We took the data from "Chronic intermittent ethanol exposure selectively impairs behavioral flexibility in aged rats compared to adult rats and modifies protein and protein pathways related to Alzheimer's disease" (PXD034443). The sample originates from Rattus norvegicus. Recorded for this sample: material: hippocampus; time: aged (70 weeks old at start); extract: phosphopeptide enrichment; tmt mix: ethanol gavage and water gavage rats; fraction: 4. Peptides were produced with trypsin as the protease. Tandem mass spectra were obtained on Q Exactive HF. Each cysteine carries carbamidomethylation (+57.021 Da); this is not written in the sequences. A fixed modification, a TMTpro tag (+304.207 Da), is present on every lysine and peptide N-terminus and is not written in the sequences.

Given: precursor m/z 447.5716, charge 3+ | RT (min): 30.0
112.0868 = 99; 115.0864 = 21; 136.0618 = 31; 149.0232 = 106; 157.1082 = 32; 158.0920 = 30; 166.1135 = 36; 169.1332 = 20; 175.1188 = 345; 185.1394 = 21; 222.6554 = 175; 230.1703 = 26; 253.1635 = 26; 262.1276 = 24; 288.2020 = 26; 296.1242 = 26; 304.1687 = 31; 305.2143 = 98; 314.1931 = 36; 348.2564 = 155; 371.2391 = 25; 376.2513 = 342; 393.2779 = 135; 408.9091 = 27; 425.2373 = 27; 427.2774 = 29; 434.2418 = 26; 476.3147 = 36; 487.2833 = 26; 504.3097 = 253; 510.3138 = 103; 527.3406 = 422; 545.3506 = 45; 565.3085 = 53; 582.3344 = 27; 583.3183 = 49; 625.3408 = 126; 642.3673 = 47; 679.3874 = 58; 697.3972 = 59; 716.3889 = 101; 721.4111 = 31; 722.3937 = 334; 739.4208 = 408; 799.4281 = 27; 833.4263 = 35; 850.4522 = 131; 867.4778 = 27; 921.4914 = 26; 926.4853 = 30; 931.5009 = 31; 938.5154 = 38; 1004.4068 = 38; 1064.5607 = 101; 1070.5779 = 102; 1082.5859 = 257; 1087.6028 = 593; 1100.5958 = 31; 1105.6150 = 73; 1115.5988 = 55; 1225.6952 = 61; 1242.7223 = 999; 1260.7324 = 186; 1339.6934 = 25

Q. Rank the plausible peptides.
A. AQPDT[Phospho]LRR
Assignment confidence: almost certain

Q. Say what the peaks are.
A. y1 +R (175.1188), y2++ +R (166.1135), y3++ +L (222.6554), b1 +A (376.2513), b2 +Q (504.3097), b4 +PD (716.3889), y1-H2O (157.1082), y1-NH3 (158.0920), y2-NH3 (314.1931), y3-NH3 (427.2774), y4-H3PO4 (527.3406), y5-H3PO4 (642.3673), y6-H3PO4 (739.4208), y7-H3PO4 (867.4778), y7-H3PO4++ (434.2418), b2-NH3 (487.2833), b5-H3PO4 (799.4281), a1 (348.2564), a2 (476.3147), immonium R-NH3 (112.0868), cleaved tag (305.2143)

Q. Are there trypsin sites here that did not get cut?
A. 1, on the C-terminal side of R7.

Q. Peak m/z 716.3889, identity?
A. mz=716.3889; ion=b4; description=the first 4 residues (AQPD), charge 1+